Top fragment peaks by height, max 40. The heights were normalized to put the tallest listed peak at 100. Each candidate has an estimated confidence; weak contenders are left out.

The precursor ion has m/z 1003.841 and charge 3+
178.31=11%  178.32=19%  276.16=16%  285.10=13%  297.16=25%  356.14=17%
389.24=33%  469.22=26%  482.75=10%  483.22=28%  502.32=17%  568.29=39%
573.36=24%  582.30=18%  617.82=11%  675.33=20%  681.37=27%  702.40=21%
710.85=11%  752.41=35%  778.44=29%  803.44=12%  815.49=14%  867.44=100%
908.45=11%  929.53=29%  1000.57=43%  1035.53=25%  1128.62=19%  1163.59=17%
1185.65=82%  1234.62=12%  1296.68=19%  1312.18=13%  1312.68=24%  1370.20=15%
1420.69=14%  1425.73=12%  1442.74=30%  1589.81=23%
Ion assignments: 276.16 -> y2 +EK, 389.24 -> y3 +L, 502.32 -> y4 +L, 573.36 -> y5 +A, 702.40 -> y6 +E, 815.49 -> y7 +L, 929.53 -> y8 +N, 1000.57 -> y9 +A, 1128.62 -> y10 +Q, 1185.65 -> y11 +G, 1442.74 -> y13 +EQ, 1589.81 -> y14 +F, 285.10 -> b2 +M(ox)H, 356.14 -> b3 +A, 469.22 -> b4 +I, 568.29 -> b5 +V, 681.37 -> b6 +L, 752.41 -> b7 +A, 867.44 -> b8 +D, 482.75 -> b9(2+) +P, 1035.53 -> b10 +A, 1163.59 -> b11 +Q, 582.30 -> b11(2+), 1234.62 -> b12 +A, 617.82 -> b12(2+), 675.33 -> b13(2+) +D, 1420.69 -> b14 +A, 710.85 -> b14(2+), 1296.68 -> y12-17, 1425.73 -> y13-17, 803.44 -> b8-64, 297.16 -> int(PAQ), 483.22 -> int(PAQAD)
Call: M(ox)HAIVLADPAQADAFEQGQANLEALLEK (99%)
Modifications: oxidation on M1
Elemental formula: C131H209N35O44S
Intensity explained: 87%
Residues the ladder does not order: M1-H2, E16-Q17, E27-K28

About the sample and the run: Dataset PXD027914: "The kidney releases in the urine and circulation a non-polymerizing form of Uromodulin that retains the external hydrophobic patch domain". Experimental condition: organism: Homo sapiens; method: Orbitrap Fusion Lumos, trypsin digest, EThcD. Proteolysis: trypsin. Dissociation method: HCD.